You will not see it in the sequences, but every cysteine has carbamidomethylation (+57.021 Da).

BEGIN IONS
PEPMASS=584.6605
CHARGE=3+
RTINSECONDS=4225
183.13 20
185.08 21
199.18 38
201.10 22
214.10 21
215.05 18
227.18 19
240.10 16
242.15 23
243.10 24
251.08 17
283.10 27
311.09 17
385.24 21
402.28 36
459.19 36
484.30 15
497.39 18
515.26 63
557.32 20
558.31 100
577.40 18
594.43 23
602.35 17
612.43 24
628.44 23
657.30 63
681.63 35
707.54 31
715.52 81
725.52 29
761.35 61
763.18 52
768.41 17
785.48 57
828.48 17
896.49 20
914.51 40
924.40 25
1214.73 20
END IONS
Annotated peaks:
185.08: y(1) +R(+10)
459.19: y(3) +NC
558.31: y(4) +V
657.30: y(5) +V
785.48: y(6) +Q
914.51: y(7) +E
242.15: b(2) +QI
612.43: b(6)
725.52: b(7) +I
484.30: b(9) 2+ +LE
768.41: y(6)-NH3
896.49: y(7)-H2O
594.43: b(6)-H2O
214.10: a(2)
Match: QIVLTGILEQVVNCR(+10)
Conf.: 0.99
Formula: C69[13C]6H132N18[15N]4O23S | Precursor error: -2.4 ppm | Protein: Vacuolar protein sorting-associated protein 35 (VPS35, Q96QK1) | Location: 240-254 | Species: Homo sapiens

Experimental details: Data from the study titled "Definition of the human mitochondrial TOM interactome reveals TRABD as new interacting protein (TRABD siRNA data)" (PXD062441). Source organism: Homo sapiens. Sample conditions: strain: HEK293 Flp-In T-REx; material: whole cell lysate; medium: SILAC DMEM high glucose with 10% dialyzed FBS; time: 72 h after siRNA transfection; silac mix: TRABD siRNA versus non-targeting siRNA. The digesting enzyme was trypsin. The peptide ions were fragmented by HCD; the mass spectrometer was Orbitrap Ascend. The fragment scans are low resolution (about ±0.5 m/z).